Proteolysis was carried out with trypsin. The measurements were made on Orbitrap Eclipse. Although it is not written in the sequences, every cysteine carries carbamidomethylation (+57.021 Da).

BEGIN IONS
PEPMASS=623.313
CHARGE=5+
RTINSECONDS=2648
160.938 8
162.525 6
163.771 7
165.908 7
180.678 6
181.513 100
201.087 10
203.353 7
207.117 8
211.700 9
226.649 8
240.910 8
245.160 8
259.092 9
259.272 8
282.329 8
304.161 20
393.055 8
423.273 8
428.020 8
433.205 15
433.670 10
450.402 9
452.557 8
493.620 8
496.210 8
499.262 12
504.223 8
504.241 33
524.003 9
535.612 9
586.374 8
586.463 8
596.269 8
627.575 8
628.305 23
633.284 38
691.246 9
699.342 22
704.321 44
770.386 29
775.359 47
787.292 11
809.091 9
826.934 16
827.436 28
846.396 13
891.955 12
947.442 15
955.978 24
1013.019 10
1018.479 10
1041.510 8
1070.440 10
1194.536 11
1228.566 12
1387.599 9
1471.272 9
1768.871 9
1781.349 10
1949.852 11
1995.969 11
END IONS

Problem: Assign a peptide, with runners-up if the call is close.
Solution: ARAEAEAAAEEQKALLEELAATAAAEAEER (confidence 99%)

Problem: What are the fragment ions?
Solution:
304.16,y2
433.21,y3
504.24,y4
633.28,y5
704.32,y6
775.36,y7
846.40,y8
947.44,y9
1018.48,y10
499.26,b5
628.31,b6
699.34,b7
770.39,b8
452.56,b13 3+
826.93,b16 2+
955.98,b18 2+
201.09,internal AE
259.09,internal EE
827.44,b16 2+ iso1

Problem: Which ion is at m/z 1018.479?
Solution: m/z 1018.479 represents y10, namely the last 10 residues (ATAAAEAEER), charge 1+.